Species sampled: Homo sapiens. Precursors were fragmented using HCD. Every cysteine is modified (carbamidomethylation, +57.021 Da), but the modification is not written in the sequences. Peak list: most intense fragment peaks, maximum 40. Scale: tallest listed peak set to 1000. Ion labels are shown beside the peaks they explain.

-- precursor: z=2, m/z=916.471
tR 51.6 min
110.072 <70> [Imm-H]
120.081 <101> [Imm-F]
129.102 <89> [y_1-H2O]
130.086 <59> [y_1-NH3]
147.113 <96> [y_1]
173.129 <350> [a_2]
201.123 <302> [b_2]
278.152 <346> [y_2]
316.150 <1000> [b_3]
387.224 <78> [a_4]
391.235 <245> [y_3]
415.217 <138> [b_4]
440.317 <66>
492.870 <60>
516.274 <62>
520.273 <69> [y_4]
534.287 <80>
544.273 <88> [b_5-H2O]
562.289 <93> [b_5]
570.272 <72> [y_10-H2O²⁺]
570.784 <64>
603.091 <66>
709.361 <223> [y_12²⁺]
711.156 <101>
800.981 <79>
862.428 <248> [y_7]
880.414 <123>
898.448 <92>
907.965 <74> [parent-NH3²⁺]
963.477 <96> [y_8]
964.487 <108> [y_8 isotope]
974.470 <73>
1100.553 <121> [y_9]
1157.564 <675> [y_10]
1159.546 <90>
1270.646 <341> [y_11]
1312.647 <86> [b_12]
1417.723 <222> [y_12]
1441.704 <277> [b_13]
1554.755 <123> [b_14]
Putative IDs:
#1 SLDVFLGHTNVEELMK - very strong, 99%
Modifications: none; Monoisotopic mass: 1830.9186 Da; Share of listed intensity explained: 86%; Protein match: Complement C1r subcomponent (C1R, P00736); Location: 516-531; Observed mass: 1830.927 Da; Order taken from the database: S1-L2, N10-E12